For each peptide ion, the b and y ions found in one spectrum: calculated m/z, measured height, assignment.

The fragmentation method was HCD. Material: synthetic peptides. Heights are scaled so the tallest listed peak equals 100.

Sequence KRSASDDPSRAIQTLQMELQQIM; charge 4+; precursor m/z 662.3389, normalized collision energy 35
<pre>
(150.058 66%) (y(1))
(263.142 54%) (y(2))
(285.203 1%) (b(2))
(323.169 4%) (b(6)^2)
(380.683 20%) (b(7)^2)
(391.201 10%) (y(3))
(428.893 2%) (b(12)^3)
(471.580 20%) (b(13)^3)
(505.262 35%) (b(14)^3)
(519.260 3%) (y(4))
(542.957 20%) (b(15)^3)
(550.776 2%) (b(10)^2)
(585.643 75%) (b(16)^3)
(629.323 23%) (b(17)^3)
(642.836 20%) (b(12)^2)
(645.331 13%) (b(6))
(672.337 30%) (b(18)^3)
(706.866 38%) (b(13)^2)
(710.032 5%) (b(19)^3)
(752.718 2%) (b(20)^3)
(757.390 50%) (b(14)^2)
(760.358 33%) (b(7))
(795.404 12%) (b(21)^3)
(813.932 65%) (b(15)^2)
(877.961 100%) (b(16)^2)
(943.481 24%) (b(17)^2)
(943.995 21%) (y(16)^2)
(1008.002 67%) (b(18)^2)
(1064.544 18%) (b(19)^2)
(1128.574 10%) (b(20)^2)
(1192.603 1%) (b(21)^2)
</pre>

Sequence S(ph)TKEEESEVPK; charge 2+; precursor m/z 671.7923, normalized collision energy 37
<pre>
(147.113 13%) (y(1))
(244.166 100%) (y(2))
(328.120 2%) (b(5)^2)
(343.234 7%) (y(3))
(472.277 1%) (y(4))
(537.769 5%) (y(9)^2)
(559.309 3%) (y(5))
(588.293 1%) (y(10)^2)
(688.351 4%) (y(6))
(817.394 9%) (y(7))
(946.436 19%) (y(8))
(1000.351 1%) (b(8))
(1074.531 1%) (y(9))
</pre>

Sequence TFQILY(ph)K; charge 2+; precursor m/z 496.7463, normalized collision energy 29
<pre>
(147.113 19%) (y(1))
(249.123 41%) (b(2))
(377.182 21%) (b(3))
(390.142 64%) (y(2))
(446.222 9%) (y(6)^2)
(503.227 88%) (y(3))
(616.311 100%) (y(4))
(744.369 28%) (y(5))
(891.438 9%) (y(6))
</pre>

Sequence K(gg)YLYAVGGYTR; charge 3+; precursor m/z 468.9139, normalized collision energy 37
<pre>
(136.074 42%) (Y immonium)
(175.119 14%) (y(1))
(220.119 2%) (y(3)^2)
(276.167 11%) (y(2))
(406.208 5%) (b(2))
(439.230 9%) (y(3))
(496.251 17%) (y(4))
(519.293 16%) (b(3))
(553.273 100%) (y(5))
(652.341 15%) (y(6))
(682.356 9%) (b(4))
(723.378 7%) (y(7))
(753.393 13%) (b(5))
(886.442 2%) (y(8))
</pre>

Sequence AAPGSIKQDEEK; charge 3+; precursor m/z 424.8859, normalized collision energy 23
<pre>
(143.081 12%) (b(2))
(276.155 2%) (y(2))
(488.751 1%) (y(8)^2)
(499.251 2%) (b(10)^2)
(517.262 6%) (y(9)^2)
(565.788 100%) (y(10)^2)
(601.307 4%) (y(11)^2)
(648.284 1%) (y(5))
</pre>

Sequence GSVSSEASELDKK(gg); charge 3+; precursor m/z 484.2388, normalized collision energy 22
<pre>
(145.061 10%) (b(2))
(244.129 5%) (b(3))
(261.156 5%) (y(1))
(309.184 3%) (y(4)^2)
(331.161 9%) (b(4))
(389.251 5%) (y(2))
(417.222 9%) (y(6)^2)
(418.193 1%) (b(5))
(452.740 6%) (y(7)^2)
(504.278 18%) (y(3))
(517.262 11%) (y(8)^2)
(560.778 32%) (y(9)^2)
(595.780 5%) (b(12)^2)
(604.294 100%) (y(10)^2)
(617.362 21%) (y(4))
(653.828 35%) (y(11)^2)
(697.344 1%) (y(12)^2)
(746.404 11%) (y(5))
(833.436 21%) (y(6))
(904.473 14%) (y(7))
(947.432 1%) (b(10))
(1033.516 3%) (y(8))
(1120.548 1%) (y(9))
</pre>